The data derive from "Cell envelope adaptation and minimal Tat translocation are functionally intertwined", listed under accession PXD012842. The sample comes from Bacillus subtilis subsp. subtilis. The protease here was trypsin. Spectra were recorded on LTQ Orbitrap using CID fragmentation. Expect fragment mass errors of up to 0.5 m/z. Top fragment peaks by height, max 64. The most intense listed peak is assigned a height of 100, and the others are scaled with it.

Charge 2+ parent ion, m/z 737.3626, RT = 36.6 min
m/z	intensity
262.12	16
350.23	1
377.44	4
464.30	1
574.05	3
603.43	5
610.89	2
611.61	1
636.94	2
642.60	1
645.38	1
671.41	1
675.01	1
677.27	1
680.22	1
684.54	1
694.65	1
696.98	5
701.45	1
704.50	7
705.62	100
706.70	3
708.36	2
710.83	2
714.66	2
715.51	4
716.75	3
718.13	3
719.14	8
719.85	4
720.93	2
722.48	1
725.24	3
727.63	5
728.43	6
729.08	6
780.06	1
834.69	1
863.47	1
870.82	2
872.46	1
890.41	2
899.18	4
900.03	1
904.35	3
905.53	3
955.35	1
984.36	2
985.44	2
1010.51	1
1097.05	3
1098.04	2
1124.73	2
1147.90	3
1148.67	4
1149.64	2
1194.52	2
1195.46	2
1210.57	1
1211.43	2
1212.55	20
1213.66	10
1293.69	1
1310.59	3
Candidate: (+26.02)-HGENFM(+15.99)ILLDSR
Reliability: 0.90
Calculated monoisotopic mass: 1472.7082 Da | Precursor mass error: +1.7 ppm | Bonds covered: 5 of 11 | From protein: Small ribosomal subunit protein uS4 (rpsD, P21466) | Position in protein: 82-93 | Stretches of unproven order: G2-E3, N4-I7, L9-D10, S11-R12
Marked peaks: 1212.55 (b10+); 262.12 (y2+); 1213.66 (b10+ isotope); 728.43 (parent-H2O++); 603.43 (y5+); 1310.59 (y11+); 1124.73 (y9+); 984.36 (b8+)